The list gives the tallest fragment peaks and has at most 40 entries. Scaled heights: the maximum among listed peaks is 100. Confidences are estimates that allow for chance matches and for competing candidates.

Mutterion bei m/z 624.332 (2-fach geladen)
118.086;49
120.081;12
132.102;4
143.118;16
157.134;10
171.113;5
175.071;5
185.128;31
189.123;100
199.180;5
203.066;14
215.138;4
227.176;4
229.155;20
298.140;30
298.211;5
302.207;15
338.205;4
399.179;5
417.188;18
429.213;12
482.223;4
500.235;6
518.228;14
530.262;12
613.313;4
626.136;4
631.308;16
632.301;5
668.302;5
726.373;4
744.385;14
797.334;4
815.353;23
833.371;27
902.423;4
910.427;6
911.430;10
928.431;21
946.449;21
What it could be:
1. DSITTWEILAV | confident, 99%
Formula: C57H90N12O19; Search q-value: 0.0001
Fragment assignments:
| m/z | ion |
|---|---|
| 118.086 | y1 |
| 157.134 | internal LA-CO |
| 171.113 | y2-H2O |
| 175.071 | a2 |
| 185.128 | internal LA |
| 189.123 | y2 |
| 199.180 | internal IL-CO |
| 203.066 | b2 |
| 215.138 | internal IT |
| 227.176 | internal IL |
| 298.140 | b3-H2O |
| 298.211 | internal ILA |
| 302.207 | y3 |
| 429.213 | internal WEI |
| 500.235 | b5-H2O |
| 530.262 | internal TWEI |
| 815.353 | b7-H2O |
| 833.371 | b7 |
| 928.431 | b8-H2O |
| 946.449 | b8 |

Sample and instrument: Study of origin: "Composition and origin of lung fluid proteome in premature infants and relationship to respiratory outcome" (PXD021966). Sample species: Homo sapiens. The sample: material: tracheal aspirate; clinical group: intubated premature infant with lung injury. Proteins were proteolysed with trypsin. MS instrument: Q Exactive | fragmentation: HCD.